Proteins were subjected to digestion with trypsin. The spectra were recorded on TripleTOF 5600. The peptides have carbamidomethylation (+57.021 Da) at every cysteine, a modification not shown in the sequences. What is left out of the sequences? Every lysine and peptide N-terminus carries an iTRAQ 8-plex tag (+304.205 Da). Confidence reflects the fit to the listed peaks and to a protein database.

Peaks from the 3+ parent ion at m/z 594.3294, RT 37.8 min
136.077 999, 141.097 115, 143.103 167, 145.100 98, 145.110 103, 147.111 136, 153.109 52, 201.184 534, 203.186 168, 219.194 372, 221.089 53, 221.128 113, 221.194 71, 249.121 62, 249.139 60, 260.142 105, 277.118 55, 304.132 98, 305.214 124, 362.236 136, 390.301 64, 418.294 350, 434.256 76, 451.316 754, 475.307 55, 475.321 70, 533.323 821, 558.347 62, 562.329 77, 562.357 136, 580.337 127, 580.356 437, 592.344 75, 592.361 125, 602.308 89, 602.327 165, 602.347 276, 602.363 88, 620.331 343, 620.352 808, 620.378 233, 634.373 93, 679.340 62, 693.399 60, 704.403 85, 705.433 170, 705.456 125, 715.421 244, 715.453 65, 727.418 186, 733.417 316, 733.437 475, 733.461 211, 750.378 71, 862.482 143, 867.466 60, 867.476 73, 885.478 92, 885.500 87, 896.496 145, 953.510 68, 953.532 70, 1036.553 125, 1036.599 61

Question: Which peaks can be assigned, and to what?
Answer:
136.077,imm Y
533.323,b2
620.352,b3
451.316,y1
733.437,b4
580.356,y2
418.294,b1
602.347,b3-H2O
715.421,b4-H2O
727.418,y3
896.496,b5
562.357,y2-H2O
1036.553,b7-H2O
592.361,a3
305.214,tag ion
221.128,internal-TF-CO
885.500,y5
867.476,y5-H2O
953.532,b6
390.301,a1
249.121,internal-TF
277.118,internal-FE
221.089,internal-YG

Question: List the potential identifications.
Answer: LDSIYGTFEK, probability 0.99

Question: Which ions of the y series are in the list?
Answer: y1, y2, y3 and y5.

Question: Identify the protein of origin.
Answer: 60S ribosomal protein L4/L1 (A0A075BIU4), residues 266 to 275; it is shared, with other genes numbering 3.

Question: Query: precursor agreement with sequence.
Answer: The deviation from the calculated m/z of 594.3362 is -11.5 ppm.